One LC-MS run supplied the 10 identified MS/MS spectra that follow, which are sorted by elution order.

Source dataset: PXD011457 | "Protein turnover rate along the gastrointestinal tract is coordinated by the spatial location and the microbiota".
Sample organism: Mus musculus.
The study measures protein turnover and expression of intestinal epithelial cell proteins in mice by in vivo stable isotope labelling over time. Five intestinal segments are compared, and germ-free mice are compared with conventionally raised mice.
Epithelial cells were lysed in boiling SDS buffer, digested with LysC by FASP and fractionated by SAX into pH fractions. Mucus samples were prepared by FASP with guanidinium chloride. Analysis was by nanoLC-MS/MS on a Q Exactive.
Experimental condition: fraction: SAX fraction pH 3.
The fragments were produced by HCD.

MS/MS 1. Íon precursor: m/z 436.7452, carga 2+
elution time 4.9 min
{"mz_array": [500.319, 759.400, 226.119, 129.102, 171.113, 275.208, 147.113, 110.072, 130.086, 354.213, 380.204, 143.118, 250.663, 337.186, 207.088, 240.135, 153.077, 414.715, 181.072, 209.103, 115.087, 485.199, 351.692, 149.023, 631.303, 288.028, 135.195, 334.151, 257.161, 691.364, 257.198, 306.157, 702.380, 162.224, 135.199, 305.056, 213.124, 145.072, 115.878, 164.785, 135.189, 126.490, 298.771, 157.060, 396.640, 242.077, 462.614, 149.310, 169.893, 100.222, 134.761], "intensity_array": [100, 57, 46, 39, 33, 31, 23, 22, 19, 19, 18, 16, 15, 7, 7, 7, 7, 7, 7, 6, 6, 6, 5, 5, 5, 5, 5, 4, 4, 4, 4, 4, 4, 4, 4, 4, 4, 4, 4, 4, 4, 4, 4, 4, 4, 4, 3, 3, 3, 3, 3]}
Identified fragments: 129.102 -> y1-H2O, 130.086 -> y1-NH3, 143.118 -> a2, 147.113 -> y1, 171.113 -> b2, 226.119 -> internal-PQ, 240.135 -> b3-H2O, 250.663 -> y4++, 257.161 -> internal-QK, 257.198 -> y2-H2O, 275.208 -> y2, 351.692 -> y6++, 354.213 -> internal-PQK, 380.204 -> y7++, 500.319 -> y4, 702.380 -> y6, 759.400 -> y7
Assignment: LGSDPQKK
Match confidence: 99%
Formula: C37H65N11O13 | Stretches of unproven order: S3-D4, P5-Q6

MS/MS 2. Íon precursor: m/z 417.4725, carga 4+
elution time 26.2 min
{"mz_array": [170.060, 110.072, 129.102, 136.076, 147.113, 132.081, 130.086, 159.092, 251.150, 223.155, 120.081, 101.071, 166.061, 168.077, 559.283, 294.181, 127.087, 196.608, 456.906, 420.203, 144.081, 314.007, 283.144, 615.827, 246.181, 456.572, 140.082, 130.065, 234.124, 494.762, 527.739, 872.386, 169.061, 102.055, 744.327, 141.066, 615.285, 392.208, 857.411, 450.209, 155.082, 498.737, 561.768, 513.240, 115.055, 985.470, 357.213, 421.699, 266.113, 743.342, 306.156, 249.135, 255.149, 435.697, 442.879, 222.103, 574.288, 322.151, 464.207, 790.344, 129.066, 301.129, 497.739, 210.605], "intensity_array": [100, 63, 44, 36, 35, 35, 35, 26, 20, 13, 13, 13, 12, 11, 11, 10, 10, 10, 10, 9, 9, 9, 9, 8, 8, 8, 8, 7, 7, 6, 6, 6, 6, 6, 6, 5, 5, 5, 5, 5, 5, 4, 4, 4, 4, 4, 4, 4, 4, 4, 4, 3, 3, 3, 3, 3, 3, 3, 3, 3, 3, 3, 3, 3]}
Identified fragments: 101.071 -> Q immonium, 102.055 -> E immonium, 110.072 -> H immonium, 129.102 -> y1-H2O, 130.086 -> y1-NH3, 147.113 -> y1, 159.092 -> W immonium, 246.181 -> y2, 357.213 -> y3-NH3, 456.572 -> y12+++, 456.906 -> y12+++ isotope, 494.762 -> y9++, 559.283 -> y10++, 574.288 -> b10-NH3++, 615.827 -> y11++
Assignment: WIHIEGRNASEQVK
Match confidence: 90%
Formula: C73H115N23O22 | Stretches of unproven order: W1-I2, G6-Q12

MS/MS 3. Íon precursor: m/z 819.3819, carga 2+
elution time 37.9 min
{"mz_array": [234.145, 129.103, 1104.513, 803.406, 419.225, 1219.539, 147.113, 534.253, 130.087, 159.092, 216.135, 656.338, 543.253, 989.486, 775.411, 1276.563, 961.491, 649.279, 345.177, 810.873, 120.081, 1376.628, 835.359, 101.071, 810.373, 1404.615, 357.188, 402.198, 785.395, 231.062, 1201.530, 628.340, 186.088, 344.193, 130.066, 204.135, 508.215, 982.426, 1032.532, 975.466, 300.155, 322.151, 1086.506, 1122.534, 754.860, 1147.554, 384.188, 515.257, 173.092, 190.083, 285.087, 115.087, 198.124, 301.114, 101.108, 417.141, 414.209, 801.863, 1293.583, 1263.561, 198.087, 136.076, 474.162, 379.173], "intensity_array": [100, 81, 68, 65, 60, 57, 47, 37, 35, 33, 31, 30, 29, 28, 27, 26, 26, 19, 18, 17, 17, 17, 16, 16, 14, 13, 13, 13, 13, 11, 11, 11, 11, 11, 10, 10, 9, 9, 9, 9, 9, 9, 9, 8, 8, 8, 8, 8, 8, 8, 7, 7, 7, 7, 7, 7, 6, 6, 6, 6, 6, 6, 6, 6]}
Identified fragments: 101.071 -> Q immonium, 101.108 -> K immonium, 120.081 -> F immonium, 129.103 -> y1-H2O, 130.087 -> y1-NH3, 147.113 -> y1, 159.092 -> W immonium, 173.092 -> a2, 186.088 -> internal-GQ, 216.135 -> y2-H2O, 231.062 -> internal-DD, 234.145 -> y2, 300.155 -> internal-GEL, 301.114 -> internal-DGQ, 344.193 -> y3-H2O, 345.177 -> y3-NH3, 357.188 -> b3, 414.209 -> b4, 417.141 -> internal-WDD, 419.225 -> y4, 474.162 -> internal-WDDG, 515.257 -> a5, 534.253 -> y5, 543.253 -> b5, 628.340 -> a6, 649.279 -> y6, 656.338 -> b6, 754.860 -> y13++, 775.411 -> a7, 785.395 -> b7-H2O, 803.406 -> b7, 810.373 -> precursor-H2O++, 810.873 -> precursor-NH3++, 835.359 -> y7, 961.491 -> a8, 982.426 -> y8, 989.486 -> b8, 1086.506 -> b9-H2O, 1104.513 -> b9, 1201.530 -> b10-H2O, 1219.539 -> b10, 1263.561 -> y11-H2O, 1276.563 -> b11, 1376.628 -> a12, 1404.615 -> b12
Assignment: EARGELFWDDGQSK
Match confidence: 99%
Formula: C71H104N20O25 | Stretches of unproven order: A2-R3

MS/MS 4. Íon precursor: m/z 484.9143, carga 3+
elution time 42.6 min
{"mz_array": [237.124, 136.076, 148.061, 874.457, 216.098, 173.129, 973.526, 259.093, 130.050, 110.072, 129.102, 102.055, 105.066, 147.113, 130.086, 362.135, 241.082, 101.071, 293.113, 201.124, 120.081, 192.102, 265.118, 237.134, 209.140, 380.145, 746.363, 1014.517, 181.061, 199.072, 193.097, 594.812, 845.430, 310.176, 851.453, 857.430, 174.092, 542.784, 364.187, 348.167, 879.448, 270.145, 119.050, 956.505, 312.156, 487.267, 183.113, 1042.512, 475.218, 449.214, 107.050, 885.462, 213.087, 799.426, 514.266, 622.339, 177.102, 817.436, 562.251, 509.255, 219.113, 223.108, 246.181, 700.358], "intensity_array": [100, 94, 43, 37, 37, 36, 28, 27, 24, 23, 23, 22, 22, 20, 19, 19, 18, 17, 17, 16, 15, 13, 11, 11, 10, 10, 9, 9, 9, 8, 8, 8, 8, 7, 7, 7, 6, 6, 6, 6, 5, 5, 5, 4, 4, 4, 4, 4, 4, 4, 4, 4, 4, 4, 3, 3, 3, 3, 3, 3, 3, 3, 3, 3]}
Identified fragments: 101.071 -> Q immonium, 120.081 -> F immonium, 129.102 -> y1-H2O, 130.086 -> y1-NH3, 136.076 -> Y immonium, 147.113 -> y1, 216.098 -> internal-SQ, 237.124 -> a2, 265.118 -> b2, 310.176 -> y2, 487.267 -> y8++, 514.266 -> y4, 542.784 -> y9-NH3++, 562.251 -> b5-NH3, 594.812 -> y10++, 817.436 -> y6, 857.430 -> y7-NH3, 874.457 -> y7, 956.505 -> y8-NH3, 973.526 -> y8
Assignment: TYSQVGFRGFYK
Match confidence: 99%
Formula: C69H97N17O18 | Stretches of unproven order: T1-Y2, S3-Q4, F7-R8, G9-F10

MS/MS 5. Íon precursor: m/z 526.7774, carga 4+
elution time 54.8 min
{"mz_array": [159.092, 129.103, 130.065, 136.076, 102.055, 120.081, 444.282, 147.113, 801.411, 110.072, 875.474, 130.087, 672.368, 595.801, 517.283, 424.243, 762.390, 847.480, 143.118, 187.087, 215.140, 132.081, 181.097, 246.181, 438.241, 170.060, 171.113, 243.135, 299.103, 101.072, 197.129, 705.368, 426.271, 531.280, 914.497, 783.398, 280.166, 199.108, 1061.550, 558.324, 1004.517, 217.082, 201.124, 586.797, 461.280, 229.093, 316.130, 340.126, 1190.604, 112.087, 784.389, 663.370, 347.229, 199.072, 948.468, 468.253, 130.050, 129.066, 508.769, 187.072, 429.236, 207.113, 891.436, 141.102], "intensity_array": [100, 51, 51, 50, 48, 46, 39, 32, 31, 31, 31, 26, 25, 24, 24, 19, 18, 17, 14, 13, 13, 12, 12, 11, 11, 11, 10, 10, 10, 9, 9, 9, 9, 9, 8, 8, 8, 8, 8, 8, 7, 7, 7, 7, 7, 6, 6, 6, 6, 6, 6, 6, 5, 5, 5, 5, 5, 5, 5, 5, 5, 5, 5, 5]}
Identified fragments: 102.055 -> E immonium, 112.087 -> R-NH3 immonium, 120.081 -> F immonium, 129.103 -> y1-H2O, 130.087 -> y1-NH3, 143.118 -> internal-GL-CO, 147.113 -> y1, 159.092 -> W immonium, 171.113 -> internal-GL, 181.097 -> internal-PT-H2O, 187.072 -> internal-EG, 199.072 -> internal-SE-H2O, 199.108 -> internal-PT, 201.124 -> internal-TV, 215.140 -> internal-EI-CO, 217.082 -> internal-SE, 229.093 -> internal-NN, 243.135 -> internal-EI, 246.181 -> y2, 316.130 -> internal-WE, 347.229 -> y3, 426.271 -> y4-H2O, 429.236 -> b8-H2O++, 438.241 -> b8++, 444.282 -> y4, 531.280 -> b9++, 558.324 -> y5, 586.797 -> b10-H2O++, 595.801 -> b10++, 672.368 -> y6, 705.368 -> b6, 762.390 -> b7, 783.398 -> y7-H2O, 784.389 -> y7-NH3, 801.411 -> y7, 847.480 -> a8, 875.474 -> b8, 914.497 -> y8, 1061.550 -> b9, 1190.604 -> b10
Assignment: RKGFSEGLWEIENNPTVK
Match confidence: 99%
Formula: C94H146N26O29 | Stretches of unproven order: R1-E6

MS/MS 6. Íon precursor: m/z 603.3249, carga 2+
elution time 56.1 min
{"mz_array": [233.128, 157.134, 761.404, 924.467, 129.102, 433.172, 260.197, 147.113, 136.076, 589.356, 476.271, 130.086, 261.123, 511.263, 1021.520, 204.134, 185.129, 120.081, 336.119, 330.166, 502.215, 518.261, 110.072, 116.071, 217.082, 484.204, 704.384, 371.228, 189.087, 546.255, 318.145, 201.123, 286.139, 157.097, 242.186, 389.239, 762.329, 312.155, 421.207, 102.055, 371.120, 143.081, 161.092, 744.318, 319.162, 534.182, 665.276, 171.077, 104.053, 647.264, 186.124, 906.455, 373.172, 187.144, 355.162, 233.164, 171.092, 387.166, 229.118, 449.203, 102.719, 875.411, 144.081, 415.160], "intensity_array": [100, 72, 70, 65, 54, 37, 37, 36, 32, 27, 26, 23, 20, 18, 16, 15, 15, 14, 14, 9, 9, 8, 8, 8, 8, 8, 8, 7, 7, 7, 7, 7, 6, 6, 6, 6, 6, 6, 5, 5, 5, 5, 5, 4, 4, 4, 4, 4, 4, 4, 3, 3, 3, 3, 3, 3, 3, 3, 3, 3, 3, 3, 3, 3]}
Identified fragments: 102.055 -> E immonium, 129.102 -> y1-H2O, 130.086 -> y1-NH3, 136.076 -> Y immonium, 147.113 -> y1, 157.134 -> a2, 185.129 -> b2, 189.087 -> internal-SE-CO, 201.123 -> internal-IS, 217.082 -> internal-SE, 229.118 -> internal-DI, 233.128 -> internal-PY-CO, 242.186 -> y2-H2O, 260.197 -> y2, 261.123 -> internal-PY, 286.139 -> internal-GDI, 312.155 -> internal-ISE-H2O, 318.145 -> internal-PYG, 330.166 -> internal-ISE, 336.119 -> internal-YGD, 371.228 -> y3-H2O, 373.172 -> internal-GDIS, 389.239 -> y3, 433.172 -> internal-PYGD, 449.203 -> internal-YGDI, 476.271 -> y4, 511.263 -> y9++, 546.255 -> internal-PYGDI, 589.356 -> y5, 704.384 -> y6, 761.404 -> y7, 906.455 -> y8-H2O, 924.467 -> y8, 1021.520 -> y9
Assignment: ALPYGDISELK
Match confidence: 99%
Formula: C55H88N12O18 | Stretches of unproven order: A1-L2

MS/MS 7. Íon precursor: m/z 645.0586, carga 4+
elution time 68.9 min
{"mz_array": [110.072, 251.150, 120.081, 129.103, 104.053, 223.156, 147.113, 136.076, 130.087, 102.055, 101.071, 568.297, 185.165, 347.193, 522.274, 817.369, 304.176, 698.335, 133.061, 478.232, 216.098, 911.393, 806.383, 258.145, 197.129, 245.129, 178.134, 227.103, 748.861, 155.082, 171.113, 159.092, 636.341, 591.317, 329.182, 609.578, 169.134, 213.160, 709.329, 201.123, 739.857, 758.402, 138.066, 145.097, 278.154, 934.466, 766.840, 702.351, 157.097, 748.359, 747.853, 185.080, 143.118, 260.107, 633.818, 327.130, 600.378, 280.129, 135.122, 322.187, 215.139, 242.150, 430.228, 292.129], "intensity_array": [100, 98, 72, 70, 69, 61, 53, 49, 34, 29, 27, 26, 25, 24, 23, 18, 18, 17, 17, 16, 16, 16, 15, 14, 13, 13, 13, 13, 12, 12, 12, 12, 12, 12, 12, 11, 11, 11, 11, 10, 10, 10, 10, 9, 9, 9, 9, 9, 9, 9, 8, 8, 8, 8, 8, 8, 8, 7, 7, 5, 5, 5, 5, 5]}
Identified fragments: 101.071 -> Q immonium, 102.055 -> E immonium, 104.053 -> M immonium, 110.072 -> H immonium, 129.103 -> y1-H2O, 130.087 -> y1-NH3, 147.113 -> y1, 197.129 -> internal-LT-H2O, 215.139 -> internal-LT, 216.098 -> internal-QS, 223.156 -> a2, 242.150 -> internal-QL, 245.129 -> internal-LM, 251.150 -> b2, 258.145 -> y2-H2O, 304.176 -> b3-H2O, 322.187 -> b3, 329.182 -> y3-H2O, 347.193 -> y3, 478.232 -> y4, 568.297 -> b10++, 591.317 -> y5, 633.818 -> b11++, 698.335 -> b12++, 702.351 -> y6-NH3, 739.857 -> b13-H2O++, 748.861 -> b13++, 934.466 -> y8
Assignment: HLAAENRLTEMETM(ox)QSQLMAEK
Match confidence: 99%
Formula: C105H177N31O38S3 | Stretches of unproven order: H1-L2, A4-E10, Q15-Q17, A20-E21

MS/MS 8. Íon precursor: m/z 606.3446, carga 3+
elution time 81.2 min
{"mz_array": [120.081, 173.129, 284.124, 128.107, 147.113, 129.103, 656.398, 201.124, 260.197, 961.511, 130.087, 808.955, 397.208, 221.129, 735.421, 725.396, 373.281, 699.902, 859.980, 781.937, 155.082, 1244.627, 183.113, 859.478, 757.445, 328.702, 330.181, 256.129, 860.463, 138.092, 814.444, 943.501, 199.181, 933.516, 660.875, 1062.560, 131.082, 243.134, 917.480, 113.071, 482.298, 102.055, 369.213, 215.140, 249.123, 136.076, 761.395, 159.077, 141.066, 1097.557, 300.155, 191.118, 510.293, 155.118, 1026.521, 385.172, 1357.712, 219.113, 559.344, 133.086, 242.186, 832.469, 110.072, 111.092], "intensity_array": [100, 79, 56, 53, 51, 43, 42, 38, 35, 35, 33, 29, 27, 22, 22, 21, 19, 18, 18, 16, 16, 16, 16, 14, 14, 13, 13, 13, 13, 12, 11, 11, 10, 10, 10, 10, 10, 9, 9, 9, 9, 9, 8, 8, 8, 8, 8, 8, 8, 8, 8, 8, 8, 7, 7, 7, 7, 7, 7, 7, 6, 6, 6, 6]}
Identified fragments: 102.055 -> E immonium, 120.081 -> F immonium, 129.103 -> y1-H2O, 130.087 -> y1-NH3, 147.113 -> y1, 155.082 -> internal-PG, 173.129 -> a2, 183.113 -> b2-H2O, 191.118 -> internal-FA-CO, 201.124 -> b2, 215.140 -> internal-EL-CO, 219.113 -> internal-FA, 221.129 -> internal-TF-CO, 242.186 -> y2-H2O, 243.134 -> internal-EL, 249.123 -> internal-TF, 256.129 -> internal-TPG, 260.197 -> y2, 284.124 -> internal-PGE, 300.155 -> internal-GEL, 328.702 -> y6++, 330.181 -> b3-H2O, 373.281 -> y3, 385.172 -> internal-TPGE, 397.208 -> internal-PGEL, 510.293 -> internal-PGELL, 559.344 -> y5, 656.398 -> y6, 699.902 -> y13++, 735.421 -> y14++, 757.445 -> y7, 808.955 -> y15++, 832.469 -> a8, 859.478 -> y16++, 859.980 -> y16++ isotope, 860.463 -> b8, 933.516 -> a9, 943.501 -> b9-H2O, 961.511 -> b9
Assignment: VTFAGLRDTVTPGELLK
Match confidence: 99%
Formula: C82H137N21O25 | Stretches of unproven order: G5-D8, G13-E14

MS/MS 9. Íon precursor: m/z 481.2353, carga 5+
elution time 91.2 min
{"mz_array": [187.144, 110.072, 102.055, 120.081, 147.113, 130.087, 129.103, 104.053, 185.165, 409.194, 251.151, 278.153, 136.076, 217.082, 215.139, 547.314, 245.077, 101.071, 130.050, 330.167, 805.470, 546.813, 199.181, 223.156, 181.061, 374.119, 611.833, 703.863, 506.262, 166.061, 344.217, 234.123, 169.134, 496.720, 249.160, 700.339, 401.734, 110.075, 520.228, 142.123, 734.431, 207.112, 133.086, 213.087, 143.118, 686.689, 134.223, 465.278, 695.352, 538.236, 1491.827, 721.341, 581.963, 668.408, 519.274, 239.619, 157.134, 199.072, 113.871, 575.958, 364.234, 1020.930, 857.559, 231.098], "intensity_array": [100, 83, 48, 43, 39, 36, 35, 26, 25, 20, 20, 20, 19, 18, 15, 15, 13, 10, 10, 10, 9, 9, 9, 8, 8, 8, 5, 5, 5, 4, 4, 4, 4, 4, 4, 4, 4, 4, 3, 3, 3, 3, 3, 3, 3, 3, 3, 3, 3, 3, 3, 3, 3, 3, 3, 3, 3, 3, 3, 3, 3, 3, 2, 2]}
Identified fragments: 102.055 -> E immonium, 104.053 -> M immonium, 110.072 -> H immonium, 120.081 -> F immonium, 129.103 -> y1-H2O, 130.087 -> y1-NH3, 147.113 -> y1, 187.144 -> a2, 215.139 -> b2, 217.082 -> internal-DE-CO, 245.077 -> internal-DE, 278.153 -> y2, 330.167 -> b3, 374.119 -> internal-DEE, 409.194 -> y3, 496.720 -> y8-H2O++, 520.228 -> y4-H2O, 538.236 -> y4, 581.963 -> y14+++
Assignment: TLDEEALDRIVHHTSFEMMK
Match confidence: 90%
Formula: C103H164N28O34S2 | Stretches of unproven order: T1-L2, E4-A6, L7-F16

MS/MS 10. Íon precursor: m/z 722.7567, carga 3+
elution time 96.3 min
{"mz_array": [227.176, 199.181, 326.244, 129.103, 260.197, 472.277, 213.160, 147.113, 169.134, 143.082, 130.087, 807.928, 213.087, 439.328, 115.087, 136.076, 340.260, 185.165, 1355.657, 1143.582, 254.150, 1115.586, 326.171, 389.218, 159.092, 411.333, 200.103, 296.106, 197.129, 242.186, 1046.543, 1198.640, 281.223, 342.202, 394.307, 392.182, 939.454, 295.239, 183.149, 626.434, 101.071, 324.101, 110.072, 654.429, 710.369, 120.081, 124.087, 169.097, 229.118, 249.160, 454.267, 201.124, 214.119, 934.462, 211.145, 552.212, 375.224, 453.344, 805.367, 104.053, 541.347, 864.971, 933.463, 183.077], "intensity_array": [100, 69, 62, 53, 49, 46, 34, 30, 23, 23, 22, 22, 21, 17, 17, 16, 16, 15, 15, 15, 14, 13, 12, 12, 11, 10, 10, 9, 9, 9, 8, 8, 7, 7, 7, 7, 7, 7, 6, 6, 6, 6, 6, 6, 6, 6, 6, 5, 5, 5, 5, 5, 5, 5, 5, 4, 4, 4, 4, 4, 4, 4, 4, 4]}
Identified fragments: 129.103 -> y1-H2O, 130.087 -> y1-NH3, 136.076 -> Y immonium, 147.113 -> y1, 169.134 -> internal-PV-CO, 183.149 -> internal-LP-CO, 185.165 -> internal-LV-CO, 197.129 -> internal-PV, 199.181 -> a2, 201.124 -> internal-TV, 211.145 -> internal-LP, 213.087 -> internal-PD, 213.160 -> internal-LV, 227.176 -> b2, 229.118 -> internal-DL, 242.186 -> y2-H2O, 254.150 -> internal-PVG, 260.197 -> y2, 326.171 -> internal-PDL, 326.244 -> b3, 375.224 -> y3, 411.333 -> a4, 439.328 -> b4, 454.267 -> y4-H2O, 472.277 -> y4, 807.928 -> y15++, 1198.640 -> y11
Assignment: LLVLLPVGYPSRDATVPDLK
Match confidence: 90%
Formula: C101H168N24O28 | Stretches of unproven order: P6-Y9, P10-V16